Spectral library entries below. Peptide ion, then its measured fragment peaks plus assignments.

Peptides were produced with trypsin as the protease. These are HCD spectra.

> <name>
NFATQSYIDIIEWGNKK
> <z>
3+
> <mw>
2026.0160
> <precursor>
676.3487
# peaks
(155.118, 0.17)
(175.120, 0.13)
(183.114, 0.18)
(184.073, 0.16)
(187.146, 0.09)
(199.182, 0.21)
(200.139, 0.96)
(201.123, 0.12)
(212.068, 0.16)
(212.104, 0.10)
(215.140, 0.12)
(217.099, 0.19)
(226.120, 0.10)
(228.135, 0.41)
(229.094, 0.48)
(230.117, 0.15)
(234.124, 0.90) = a2+
(245.096, 0.10) = b2-NH3+
(249.160, 0.34)
(261.159, 0.13)
(262.118, 0.35) = b2+
(274.121, 0.12)
(275.083, 0.17)
(277.157, 0.15)
(283.142, 0.11)
(301.190, 0.16)
(319.174, 0.20)
(333.162, 0.10) = b3+
(342.179, 0.29)
(422.151, 0.18)
(441.250, 0.08)
(446.273, 0.12) = y4+
(458.205, 0.09)
(503.299, 0.09)
(505.252, 0.17)
(545.254, 0.08)
(618.341, 0.19)
(632.357, 0.18) = y5+
(703.393, 0.08)
(745.044, 0.09)
(761.403, 0.23) = y6+
(788.921, 0.10) = y13-NH3++
(795.392, 0.10)
(816.486, 0.15)
(863.435, 0.19)
(874.484, 0.21) = y7+
(883.477, 0.09) = y15++
(898.429, 0.13)
(912.498, 0.12)
(943.482, 0.10)
(987.576, 0.13) = y8+
(1008.619, 0.12)
(1009.636, 0.25)
(1011.534, 0.18)
(1052.485, 0.10)
(1067.519, 0.18)
(1076.646, 0.10)
(1102.611, 0.22) = y9+
(1103.599, 0.13)
(1124.533, 1.00)
(1215.681, 0.18) = y10+
(1247.624, 0.11)
(1378.729, 0.15) = y11+
(1465.793, 0.21) = y12+
Estimated confidence: 0.98